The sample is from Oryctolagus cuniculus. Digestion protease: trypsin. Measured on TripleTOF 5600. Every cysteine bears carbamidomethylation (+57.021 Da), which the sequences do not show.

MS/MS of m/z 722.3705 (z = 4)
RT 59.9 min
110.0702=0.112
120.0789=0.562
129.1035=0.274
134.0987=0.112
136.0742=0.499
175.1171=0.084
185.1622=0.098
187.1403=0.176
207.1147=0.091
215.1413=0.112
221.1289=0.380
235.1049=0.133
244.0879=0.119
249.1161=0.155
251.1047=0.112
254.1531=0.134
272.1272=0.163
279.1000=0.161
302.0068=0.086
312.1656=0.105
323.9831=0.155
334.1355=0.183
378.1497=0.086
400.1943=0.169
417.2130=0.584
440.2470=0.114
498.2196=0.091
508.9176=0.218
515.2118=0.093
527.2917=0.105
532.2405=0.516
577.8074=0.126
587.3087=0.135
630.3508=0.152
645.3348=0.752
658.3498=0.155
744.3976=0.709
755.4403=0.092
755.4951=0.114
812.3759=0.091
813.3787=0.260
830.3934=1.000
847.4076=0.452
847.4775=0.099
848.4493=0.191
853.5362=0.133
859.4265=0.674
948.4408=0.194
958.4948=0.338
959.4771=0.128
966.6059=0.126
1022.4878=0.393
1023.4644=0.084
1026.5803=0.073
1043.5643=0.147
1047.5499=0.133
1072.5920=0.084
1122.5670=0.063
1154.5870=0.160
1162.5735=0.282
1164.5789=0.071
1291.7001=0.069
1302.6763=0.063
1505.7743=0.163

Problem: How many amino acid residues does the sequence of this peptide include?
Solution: It contains 24 residues.

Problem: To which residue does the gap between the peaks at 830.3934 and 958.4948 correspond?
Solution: They sit 128.1014 apart, and that matches lysine (K) (residue mass 128.0950).

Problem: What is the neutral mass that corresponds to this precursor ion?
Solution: The value is 2885.453 Da, the product of (m/z − 1.00728) and 4.

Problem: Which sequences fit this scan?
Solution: RPWFAGDKITFADFLVYDVLDQNR (0.99)

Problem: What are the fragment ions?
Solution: y1 175.1171; y3 417.2130; y4 532.2405; y5 645.3348; y6 744.3976; y7 859.4265; y8 1022.4878; b3 440.2470; b4 587.3087; b5 658.3498; b7 830.3934; b8 958.4948; b13 1505.7743; y3-NH3 400.1943; y4-NH3 515.2118; b7-H2O 812.3759; b7-NH3 813.3787; b9-H2O²⁺ 527.2917; b10-H2O²⁺ 577.8074; b11-NH3 1302.6763; a5 630.3508; internal YD-CO 251.1047; internal YD 279.1000; immonium F 120.0789; immonium Y 136.0742

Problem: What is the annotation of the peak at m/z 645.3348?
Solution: m/z 645.3348 is labelled y5, which refers to the last 5 residues (LDQNR), charge 1+.

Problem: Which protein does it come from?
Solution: Glutathione S-transferase (GSTM2, A0A5F9CW80), residues 145 to 168 (shared; other genes: 1).

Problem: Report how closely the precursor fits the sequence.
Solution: With a calculated m/z of 722.3698, the error comes to +1.0 ppm.